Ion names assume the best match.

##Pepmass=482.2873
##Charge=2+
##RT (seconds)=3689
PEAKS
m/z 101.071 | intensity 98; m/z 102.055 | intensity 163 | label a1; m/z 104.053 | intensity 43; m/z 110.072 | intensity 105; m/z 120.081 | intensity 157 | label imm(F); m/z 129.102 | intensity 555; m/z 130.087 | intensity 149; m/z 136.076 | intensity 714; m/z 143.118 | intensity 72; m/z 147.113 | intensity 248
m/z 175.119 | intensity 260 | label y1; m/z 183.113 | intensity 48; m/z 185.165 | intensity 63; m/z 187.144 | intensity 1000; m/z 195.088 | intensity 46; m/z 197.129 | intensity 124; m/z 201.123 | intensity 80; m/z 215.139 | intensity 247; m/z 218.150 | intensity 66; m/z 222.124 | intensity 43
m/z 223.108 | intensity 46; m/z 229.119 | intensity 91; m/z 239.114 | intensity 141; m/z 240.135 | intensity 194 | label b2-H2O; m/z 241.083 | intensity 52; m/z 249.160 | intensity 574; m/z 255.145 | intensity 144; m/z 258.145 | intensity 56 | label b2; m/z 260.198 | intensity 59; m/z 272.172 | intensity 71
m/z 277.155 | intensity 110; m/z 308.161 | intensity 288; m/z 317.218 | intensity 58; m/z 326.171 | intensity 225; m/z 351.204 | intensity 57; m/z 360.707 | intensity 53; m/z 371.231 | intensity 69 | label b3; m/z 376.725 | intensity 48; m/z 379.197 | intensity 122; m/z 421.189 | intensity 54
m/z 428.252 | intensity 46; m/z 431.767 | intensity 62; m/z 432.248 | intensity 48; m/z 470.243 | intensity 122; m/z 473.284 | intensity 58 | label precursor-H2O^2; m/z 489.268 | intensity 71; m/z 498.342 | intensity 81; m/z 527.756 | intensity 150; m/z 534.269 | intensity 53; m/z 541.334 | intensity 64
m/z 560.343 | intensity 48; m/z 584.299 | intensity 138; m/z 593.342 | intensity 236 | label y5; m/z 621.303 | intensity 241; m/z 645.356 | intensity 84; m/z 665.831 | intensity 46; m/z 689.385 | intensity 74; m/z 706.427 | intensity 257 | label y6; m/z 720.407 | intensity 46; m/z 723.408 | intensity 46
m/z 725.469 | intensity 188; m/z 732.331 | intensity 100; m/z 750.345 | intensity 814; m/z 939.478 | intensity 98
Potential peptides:
#1 EKLSAIFR, toss-up
#2 EKLSALFR, long shot
I/L variants: identical fragment masses.
Further peaks fit a co-eluting peptide: LYIDSYEKDVAK, charge 3, m/z 481.92; its peaks: y1 at 147.113; y2 at 218.150; b2 at 277.155; y3 at 317.218; y4 at 432.248; y5 at 560.343; y6 at 689.385; y8 at 939.478

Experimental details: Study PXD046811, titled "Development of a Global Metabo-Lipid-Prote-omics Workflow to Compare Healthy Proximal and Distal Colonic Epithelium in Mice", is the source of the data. Sample organism: Mus musculus. Experimental condition: genotype: wild type; health: healthy. The proteins had been digested by trypsin. MS instrument: Q Exactive HF-X | fragmentation: HCD.